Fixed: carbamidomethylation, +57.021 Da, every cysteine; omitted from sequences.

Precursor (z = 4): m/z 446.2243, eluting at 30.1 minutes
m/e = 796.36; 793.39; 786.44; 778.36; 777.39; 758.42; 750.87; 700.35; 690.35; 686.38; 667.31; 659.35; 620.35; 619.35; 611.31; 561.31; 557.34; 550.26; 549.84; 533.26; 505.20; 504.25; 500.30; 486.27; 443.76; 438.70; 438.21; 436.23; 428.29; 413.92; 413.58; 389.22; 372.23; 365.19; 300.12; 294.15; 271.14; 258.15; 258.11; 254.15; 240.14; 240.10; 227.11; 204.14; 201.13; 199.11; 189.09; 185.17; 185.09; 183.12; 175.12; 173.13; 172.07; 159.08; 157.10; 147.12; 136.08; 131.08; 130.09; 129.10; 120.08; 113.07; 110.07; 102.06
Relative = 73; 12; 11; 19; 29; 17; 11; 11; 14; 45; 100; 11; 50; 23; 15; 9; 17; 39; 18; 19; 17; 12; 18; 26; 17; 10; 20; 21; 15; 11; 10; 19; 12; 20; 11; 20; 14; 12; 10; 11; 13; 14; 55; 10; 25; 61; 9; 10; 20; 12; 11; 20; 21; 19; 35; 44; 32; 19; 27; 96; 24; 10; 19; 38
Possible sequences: {"PSPTTSEHVYHDLNGK": "more likely than not"}
Neutral mass: 1780.868 Da
Annotation:
mz,ion
129.10,y1-H2O
147.12,y1
550.26,b10++
102.06,Imm-E
157.10,a2
136.08,Imm-Y
130.09,y1-NH3
365.19,b4-H2O
185.09,b2
110.07,Imm-H
750.87,y13++
254.15,a3
700.35,y12++
204.14,y2

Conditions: The sample: material: bacterial cells; medium: meat simulation medium; time: exponential growth phase. Protease used: trypsin. Fragmentation was carried out by HCD, with Q Exactive HF-X as the instrument.